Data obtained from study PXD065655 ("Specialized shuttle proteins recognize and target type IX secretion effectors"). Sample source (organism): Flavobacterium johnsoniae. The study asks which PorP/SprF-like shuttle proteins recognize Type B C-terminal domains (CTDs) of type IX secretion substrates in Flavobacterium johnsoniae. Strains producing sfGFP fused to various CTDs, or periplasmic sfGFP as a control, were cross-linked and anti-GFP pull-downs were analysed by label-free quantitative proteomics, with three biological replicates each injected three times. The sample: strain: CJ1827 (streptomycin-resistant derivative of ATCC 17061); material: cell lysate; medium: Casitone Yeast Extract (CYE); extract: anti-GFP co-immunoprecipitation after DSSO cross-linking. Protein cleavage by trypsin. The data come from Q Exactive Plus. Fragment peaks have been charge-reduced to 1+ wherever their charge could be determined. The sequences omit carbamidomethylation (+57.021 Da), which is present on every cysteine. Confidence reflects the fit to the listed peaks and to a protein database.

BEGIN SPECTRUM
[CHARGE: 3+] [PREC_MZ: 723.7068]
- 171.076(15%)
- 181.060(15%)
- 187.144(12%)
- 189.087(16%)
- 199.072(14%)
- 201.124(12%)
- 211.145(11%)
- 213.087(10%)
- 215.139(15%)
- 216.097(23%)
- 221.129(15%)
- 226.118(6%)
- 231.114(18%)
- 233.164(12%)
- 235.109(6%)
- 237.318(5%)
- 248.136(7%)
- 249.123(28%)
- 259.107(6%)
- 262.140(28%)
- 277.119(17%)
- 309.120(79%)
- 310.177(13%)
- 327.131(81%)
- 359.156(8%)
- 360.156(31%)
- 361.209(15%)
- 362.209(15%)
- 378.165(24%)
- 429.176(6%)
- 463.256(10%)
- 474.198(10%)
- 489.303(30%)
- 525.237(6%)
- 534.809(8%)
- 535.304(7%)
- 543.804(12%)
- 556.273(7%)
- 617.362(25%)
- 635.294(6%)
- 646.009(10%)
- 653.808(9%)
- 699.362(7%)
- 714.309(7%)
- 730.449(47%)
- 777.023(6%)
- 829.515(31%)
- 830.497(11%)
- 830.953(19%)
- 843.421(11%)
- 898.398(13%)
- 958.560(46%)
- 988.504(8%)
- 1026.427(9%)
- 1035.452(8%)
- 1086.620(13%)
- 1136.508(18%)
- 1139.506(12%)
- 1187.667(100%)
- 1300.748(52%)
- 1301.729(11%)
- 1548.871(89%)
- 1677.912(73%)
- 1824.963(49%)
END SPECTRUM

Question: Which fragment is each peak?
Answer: y2 at 262.140, y3 at 361.209, y4 at 489.303, y5 at 617.362, y6 at 730.449, y7 at 829.515, y8 at 958.560, y9 at 1086.620, y10 at 1187.667, y11 at 1300.748, y13 at 1548.871, y14 at 1677.912, y15 at 1824.963, y9-H2O^2 at 534.809, y9-NH3^2 at 535.304, y14-NH3^2 at 830.953, b2-H2O at 199.072, b3-H2O at 327.131, b4-H2O at 474.198, a2 at 189.087, int(IT-CO) at 187.144, int(IT) at 215.139, int(SQ) at 216.097, int(TF-CO) at 221.129, int(TF-H2O) at 231.114, int(TF) at 249.123, int(FE-H2O) at 259.107, int(FE) at 277.119, int(TQE) at 359.156, int(FET-H2O) at 360.156, int(TFI) at 362.209, int(FET) at 378.165, int(TFIT) at 463.256, int(FETF) at 525.237

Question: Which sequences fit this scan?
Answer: ESQFETFITQEVIQKVDK
Confidence in the match: very strong, 99%

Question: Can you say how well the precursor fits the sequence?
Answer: The deviation from the calculated m/z of 723.7073 is -0.7 ppm.

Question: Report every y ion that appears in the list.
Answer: y2, y3, y4, y5, y6, y7, y8, y9, y10, y11, y13, y14 and y15.

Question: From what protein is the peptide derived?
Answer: S-formylglutathione hydrolase FrmB (SAMN05444388_10587, A0A1M5NPV1), residues 111 to 128.